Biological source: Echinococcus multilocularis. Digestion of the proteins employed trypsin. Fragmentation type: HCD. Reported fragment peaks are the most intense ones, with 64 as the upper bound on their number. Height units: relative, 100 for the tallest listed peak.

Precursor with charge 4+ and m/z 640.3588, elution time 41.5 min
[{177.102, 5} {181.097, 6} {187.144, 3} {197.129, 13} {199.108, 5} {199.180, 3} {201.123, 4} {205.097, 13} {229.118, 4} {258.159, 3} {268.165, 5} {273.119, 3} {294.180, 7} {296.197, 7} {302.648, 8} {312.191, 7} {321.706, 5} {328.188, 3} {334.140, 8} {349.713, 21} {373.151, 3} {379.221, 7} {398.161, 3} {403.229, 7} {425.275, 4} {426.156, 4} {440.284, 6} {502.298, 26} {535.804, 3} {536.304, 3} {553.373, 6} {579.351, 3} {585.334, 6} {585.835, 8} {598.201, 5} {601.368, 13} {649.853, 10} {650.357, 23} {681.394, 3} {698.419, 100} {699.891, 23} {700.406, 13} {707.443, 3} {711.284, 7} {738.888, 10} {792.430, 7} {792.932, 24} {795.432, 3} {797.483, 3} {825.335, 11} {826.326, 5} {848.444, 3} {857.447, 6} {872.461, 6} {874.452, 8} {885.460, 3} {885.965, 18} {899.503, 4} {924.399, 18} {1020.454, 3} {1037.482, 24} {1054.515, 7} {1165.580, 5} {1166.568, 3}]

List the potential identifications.
GAC(cam)HGDINVLKPTLLATVPVVLDR
Confidence in the match: almost certain
Not ruled out: none found

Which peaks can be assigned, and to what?
PT-H2O internal at 181.097; VP internal at 197.129; PT internal at 199.108; TV internal at 201.123; DI internal at 229.118; y2-NH3 at 273.119; PTL-H2O internal at 294.180; VPV internal at 296.197; PTL internal at 312.191; VLD internal at 328.188; y6²⁺ at 349.713; a4 at 398.161; y3 at 403.229; PTLL internal at 425.275; b4 at 426.156; INVL internal at 440.284; y4 at 502.298; b6 at 598.201; y5 at 601.368; y6-NH3 at 681.394; y6 at 698.419; b7 at 711.284; b14²⁺ at 738.888; b15²⁺ at 795.432; y7 at 797.483; b8 at 825.335; b17-H2O²⁺ at 872.461; b9 at 924.399; b10-NH3 at 1020.454; b10 at 1037.482; b11 at 1165.580

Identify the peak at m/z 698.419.
The peak at m/z 698.419 comes from y6, that is, the last 6 residues (PVVLDR), charge 1+.

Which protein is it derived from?
long-chain-fatty-acid--CoA ligase (EmuJ_000376500, A0A068XW80), residues 421 to 444.

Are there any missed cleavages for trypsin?
No missed cleavages.

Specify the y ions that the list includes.
y3, y4, y5, y6 and y7.